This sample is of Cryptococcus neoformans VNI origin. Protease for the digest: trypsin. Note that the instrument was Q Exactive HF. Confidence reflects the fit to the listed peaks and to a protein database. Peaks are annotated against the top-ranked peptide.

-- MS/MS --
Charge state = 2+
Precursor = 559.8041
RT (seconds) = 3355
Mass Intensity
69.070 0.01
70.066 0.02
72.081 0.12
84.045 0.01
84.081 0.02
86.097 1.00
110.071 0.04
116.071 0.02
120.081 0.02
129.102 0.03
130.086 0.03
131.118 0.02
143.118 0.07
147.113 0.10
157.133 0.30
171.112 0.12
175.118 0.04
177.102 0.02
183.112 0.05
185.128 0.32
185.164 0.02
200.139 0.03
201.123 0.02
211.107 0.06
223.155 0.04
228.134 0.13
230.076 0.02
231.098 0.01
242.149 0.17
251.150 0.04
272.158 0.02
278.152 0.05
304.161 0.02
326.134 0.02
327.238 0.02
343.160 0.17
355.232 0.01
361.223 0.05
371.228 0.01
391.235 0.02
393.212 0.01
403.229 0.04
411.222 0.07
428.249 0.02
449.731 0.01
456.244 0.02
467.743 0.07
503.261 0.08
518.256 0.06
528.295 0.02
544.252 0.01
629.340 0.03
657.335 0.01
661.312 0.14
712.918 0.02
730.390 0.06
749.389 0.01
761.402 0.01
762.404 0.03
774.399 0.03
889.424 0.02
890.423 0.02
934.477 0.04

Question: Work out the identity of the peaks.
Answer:
147.113 y(1)+ +K
278.152 y(2)+ +M
391.235 y(3)+ +L
528.295 y(4)+ +H
629.340 y(5)+ +T
730.390 y(6)+ +T
934.477 y(8)+ +GF
467.743 y(8)++
503.261 y(9)++ +A
185.128 b(2)+ +IA
242.149 b(3)+ +G
129.102 y(1)-H2O+
130.086 y(1)-NH3+
157.133 a(2)+
223.155 HL-CO internal
251.150 HL internal
84.081 immonium K-NH3
86.097 immonium L/I
110.071 immonium H
120.081 immonium F

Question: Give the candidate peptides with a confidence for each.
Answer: IAGFTTHLMK
Estimated confidence: 99%

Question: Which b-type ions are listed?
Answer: b2 and b3.

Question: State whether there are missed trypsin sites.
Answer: Missed cleavages: none.